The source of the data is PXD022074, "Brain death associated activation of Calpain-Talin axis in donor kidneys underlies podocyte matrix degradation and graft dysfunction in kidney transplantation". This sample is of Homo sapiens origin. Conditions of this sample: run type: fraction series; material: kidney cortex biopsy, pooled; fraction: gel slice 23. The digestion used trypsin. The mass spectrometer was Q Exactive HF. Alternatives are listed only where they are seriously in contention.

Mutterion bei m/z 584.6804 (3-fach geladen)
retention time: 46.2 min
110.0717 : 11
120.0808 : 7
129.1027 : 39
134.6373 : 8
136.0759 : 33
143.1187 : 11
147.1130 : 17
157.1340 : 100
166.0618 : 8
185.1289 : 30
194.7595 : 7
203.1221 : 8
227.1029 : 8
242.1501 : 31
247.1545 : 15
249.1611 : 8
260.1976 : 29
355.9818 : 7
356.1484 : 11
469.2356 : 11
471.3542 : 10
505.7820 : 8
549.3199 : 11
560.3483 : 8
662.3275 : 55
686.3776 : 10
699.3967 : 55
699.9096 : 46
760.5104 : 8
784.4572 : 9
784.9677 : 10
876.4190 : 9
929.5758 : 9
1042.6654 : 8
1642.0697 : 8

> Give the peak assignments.
147.1130 y1 +K; 260.1976 y2 +I; 929.5758 y8; 1042.6654 y9 +L; 699.3967 y12^2 +PEE; 784.4572 y14^2 +GL; 185.1289 b2 +AI; 242.1501 b3 +G; 129.1027 y1-H2O; 157.1340 a2; 227.1029 int(PE); 356.1484 int(PEE)

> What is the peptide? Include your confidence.
AIGLPEELIQKGKDIK
Confidence: almost certain

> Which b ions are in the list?
b2 and b3.

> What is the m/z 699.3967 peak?
m/z 699.3967 represents y12^2, namely the last 12 residues (PEELIQKGKDIK), charge 2+.

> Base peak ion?
The ion observed at m/z 157.1340 is a2. It represents the first 2 residues (AI), charge 1+, minus CO.

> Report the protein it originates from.
Fatty acid-binding protein, liver (FABP1, P07148), residues 21 to 36.